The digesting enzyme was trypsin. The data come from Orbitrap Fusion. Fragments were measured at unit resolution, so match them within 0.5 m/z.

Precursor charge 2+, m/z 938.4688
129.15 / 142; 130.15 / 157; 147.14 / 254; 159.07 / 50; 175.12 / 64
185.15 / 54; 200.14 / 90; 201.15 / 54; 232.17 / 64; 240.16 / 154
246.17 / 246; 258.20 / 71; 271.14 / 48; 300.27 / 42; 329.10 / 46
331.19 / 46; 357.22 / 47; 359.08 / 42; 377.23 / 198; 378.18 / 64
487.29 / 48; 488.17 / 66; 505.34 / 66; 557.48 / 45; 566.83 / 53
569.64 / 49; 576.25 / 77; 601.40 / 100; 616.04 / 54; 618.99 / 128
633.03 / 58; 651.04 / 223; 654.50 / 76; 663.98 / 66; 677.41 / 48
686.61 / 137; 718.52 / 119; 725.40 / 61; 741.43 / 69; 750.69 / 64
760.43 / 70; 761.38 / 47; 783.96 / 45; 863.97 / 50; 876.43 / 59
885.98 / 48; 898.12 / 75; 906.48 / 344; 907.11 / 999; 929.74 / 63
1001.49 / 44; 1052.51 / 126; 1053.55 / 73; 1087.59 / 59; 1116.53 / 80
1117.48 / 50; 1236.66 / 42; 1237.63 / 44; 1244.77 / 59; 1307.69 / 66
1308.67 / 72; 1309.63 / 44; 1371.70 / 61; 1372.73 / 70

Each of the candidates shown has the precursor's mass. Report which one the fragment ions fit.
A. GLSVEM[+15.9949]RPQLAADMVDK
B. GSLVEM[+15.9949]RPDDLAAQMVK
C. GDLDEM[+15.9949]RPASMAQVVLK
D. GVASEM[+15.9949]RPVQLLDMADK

B

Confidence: secure
Ion assignments: 147.14 = y1 | 246.17 = y2 | 377.23 = y3 | 505.34 = y4 | 576.25 = y5 | 760.43 = y7 | 1087.59 = y10 | 258.20 = b3 | 357.22 = b4 | 1001.49 = b9 | 1116.53 = b10 | 651.04 = b12++ | 1371.70 = b13 | 129.15 = y1-H2O | 130.15 = y1-NH3 | 487.29 = y4-H2O | 488.17 = y4-NH3 | 1372.73 = y12-H2O | 240.16 = b3-H2O | 378.18 = y3 iso1 | 1117.48 = b10 iso1